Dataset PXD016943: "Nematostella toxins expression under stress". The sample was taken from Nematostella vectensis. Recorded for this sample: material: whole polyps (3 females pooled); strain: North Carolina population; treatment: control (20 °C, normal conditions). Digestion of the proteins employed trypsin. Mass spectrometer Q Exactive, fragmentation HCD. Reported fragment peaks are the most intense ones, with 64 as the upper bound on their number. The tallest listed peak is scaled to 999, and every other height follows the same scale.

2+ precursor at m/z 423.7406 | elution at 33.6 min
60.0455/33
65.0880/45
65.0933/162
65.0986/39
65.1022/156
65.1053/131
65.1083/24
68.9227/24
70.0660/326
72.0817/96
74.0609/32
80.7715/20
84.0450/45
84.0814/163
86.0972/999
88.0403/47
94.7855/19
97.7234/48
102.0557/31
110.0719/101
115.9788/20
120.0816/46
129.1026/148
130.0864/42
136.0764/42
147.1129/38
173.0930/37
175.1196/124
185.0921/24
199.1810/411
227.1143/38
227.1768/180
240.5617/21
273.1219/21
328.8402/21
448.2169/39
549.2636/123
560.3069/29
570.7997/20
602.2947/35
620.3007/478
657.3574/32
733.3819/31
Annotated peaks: 86.0972: immonium L/I; 620.3007: y6; 199.1810: a2; 227.1768: b2; 175.1196: y1; 549.2636: y5; 88.0403: immonium D; 448.2169: y4; 173.0930: internal-AT; 602.2947: y6-H2O; 60.0455: immonium S; 74.0609: immonium T; 733.3819: y7; 273.1219: y2-NH3
Candidates, best first:
1. LLATASDR	confident
Mods: none
Elemental formula: C35H63N11O13
Error: +7.0 ppm
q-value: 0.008
Measured neutral mass: 845.467 Da
Residues the ladder does not order: A5-D7